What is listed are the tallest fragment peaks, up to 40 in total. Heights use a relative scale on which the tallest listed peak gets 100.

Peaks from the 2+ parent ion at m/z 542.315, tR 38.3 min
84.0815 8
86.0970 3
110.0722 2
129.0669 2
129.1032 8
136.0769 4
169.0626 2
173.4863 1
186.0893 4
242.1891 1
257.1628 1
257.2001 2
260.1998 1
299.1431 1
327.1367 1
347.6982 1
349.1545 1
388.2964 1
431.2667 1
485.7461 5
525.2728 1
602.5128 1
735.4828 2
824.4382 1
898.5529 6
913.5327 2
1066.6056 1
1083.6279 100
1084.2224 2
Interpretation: GQYYAIKKI
Chance of being right: 99%
Mods: none
Intensity explained: 80%
Bonds covered: 4 of 8
Protein: Eukaryotic translation initiation factor 2-alpha kinase 1 (EIF2AK1, Q9BQI3)
Residues: 190-198
Order not fixed by the main ion series: G1-Q2, Y4-I6, K8-I9
Fragment ions: 260.1998 (y2); 388.2964 (y3); 735.4828 (y6); 898.5529 (y7); 186.0893 (b2); 349.1545 (b3); 824.4382 (b7); 242.1891 (y2-18); 169.0626 (b2-17); 1083.6279 (parent); 84.0815 (immonium K-17); 86.0970 (immonium L/I); 136.0769 (immonium Y)

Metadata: This sample is of Homo sapiens origin. Sample details: run type: fraction series; strain: SK-N-MC expressing HLA-A*02:01; material: cells; health: Ewing sarcoma; treatment: untreated; extract: HLA class I peptides (bb7.2 immunoprecipitation); fraction: 7. No protease was added before measurement. The instrument used was Orbitrap Fusion.